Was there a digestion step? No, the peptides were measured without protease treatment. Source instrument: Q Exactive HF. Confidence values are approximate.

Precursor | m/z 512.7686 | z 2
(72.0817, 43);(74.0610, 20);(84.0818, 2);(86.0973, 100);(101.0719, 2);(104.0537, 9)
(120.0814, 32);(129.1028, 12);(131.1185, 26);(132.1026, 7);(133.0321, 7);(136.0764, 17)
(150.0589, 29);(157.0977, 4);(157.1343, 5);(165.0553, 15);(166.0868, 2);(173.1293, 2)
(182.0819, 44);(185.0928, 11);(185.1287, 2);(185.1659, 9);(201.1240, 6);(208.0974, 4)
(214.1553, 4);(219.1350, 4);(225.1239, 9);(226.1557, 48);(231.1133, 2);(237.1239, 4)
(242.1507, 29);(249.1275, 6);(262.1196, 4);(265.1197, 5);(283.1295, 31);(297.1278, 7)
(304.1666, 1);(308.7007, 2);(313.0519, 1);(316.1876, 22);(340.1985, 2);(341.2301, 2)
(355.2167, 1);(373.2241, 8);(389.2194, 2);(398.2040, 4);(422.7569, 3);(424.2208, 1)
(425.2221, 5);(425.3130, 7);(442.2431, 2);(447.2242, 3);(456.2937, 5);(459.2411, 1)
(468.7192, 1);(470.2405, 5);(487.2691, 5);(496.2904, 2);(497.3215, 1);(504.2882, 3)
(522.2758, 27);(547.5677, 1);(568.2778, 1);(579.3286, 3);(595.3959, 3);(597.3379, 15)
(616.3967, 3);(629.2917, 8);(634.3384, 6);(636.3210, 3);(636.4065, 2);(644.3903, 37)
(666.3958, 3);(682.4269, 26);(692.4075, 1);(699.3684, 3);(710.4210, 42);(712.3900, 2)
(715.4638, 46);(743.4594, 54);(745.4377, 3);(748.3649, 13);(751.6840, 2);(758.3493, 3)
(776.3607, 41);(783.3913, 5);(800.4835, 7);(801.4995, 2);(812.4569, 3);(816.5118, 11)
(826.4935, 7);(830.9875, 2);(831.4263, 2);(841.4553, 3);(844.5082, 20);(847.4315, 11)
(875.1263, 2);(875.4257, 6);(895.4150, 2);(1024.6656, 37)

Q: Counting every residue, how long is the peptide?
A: 8 residues.

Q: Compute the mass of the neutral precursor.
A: In daltons, 1023.523, from (m/z − 1.00728) × 2.

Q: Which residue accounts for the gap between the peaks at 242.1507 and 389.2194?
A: The distance between the peaks is 147.0687, which fits the residue mass of phenylalanine (F), 147.0684.

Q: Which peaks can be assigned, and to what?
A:
* 150.0589 = y1 +M
* 297.1278 = y2 +F
* 425.2221 = y3 +K
* 522.2758 = y4 +P
* 636.3210 = y5 +N
* 783.3913 = y6 +F
* 242.1507 = b2 +LQ
* 389.2194 = b3 +F
* 225.1239 = b2-NH3
* 214.1553 = a2
* 340.1985 = int. NPK
* 373.2241 = int. PKF
* 487.2691 = int. FNPK
* 84.0818 = K-NH3 immonium
* 86.0973 = L/I immonium
* 101.0719 = Q immonium
* 104.0537 = M immonium
* 120.0814 = F immonium

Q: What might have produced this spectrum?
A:
1. LQFNPKFM - very high

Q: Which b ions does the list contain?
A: b2 and b3.

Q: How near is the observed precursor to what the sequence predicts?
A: The mass error is +1.4 ppm, as the calculated m/z is 512.7679.